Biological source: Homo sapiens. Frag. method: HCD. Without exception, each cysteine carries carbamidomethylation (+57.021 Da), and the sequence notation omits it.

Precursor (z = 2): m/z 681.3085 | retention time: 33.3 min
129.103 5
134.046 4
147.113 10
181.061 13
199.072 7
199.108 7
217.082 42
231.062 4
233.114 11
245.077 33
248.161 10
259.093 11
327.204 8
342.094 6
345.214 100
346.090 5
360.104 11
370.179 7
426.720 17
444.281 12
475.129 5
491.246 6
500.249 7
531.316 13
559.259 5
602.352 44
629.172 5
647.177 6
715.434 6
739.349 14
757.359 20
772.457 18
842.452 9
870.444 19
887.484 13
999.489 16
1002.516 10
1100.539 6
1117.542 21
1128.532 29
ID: DEDDDGIASVPTK
How sure: 99%
PTMs: none; Molecular formula: C55H88N14O26; Theoretical neutral mass: 1360.5994 Da; Backbone bonds with an ion: 11 of 12; Species: Homo sapiens; Observed mass: 1360.602 Da
Ion assignments:
mz,ion
345.214,y3
602.352,y6
217.082,a2
245.077,b2
1117.542,y11
772.457,y8
531.316,y5
887.484,y9
444.281,y4
360.104,b3
147.113,y1
248.161,y2
1002.516,y10
327.204,y3-18
199.108,int(PT)
342.094,b3-18
715.434,y7
647.177,b6
629.172,b6-18
475.129,b4
129.103,y1-18
346.090,int(DDD)
231.062,int(DD)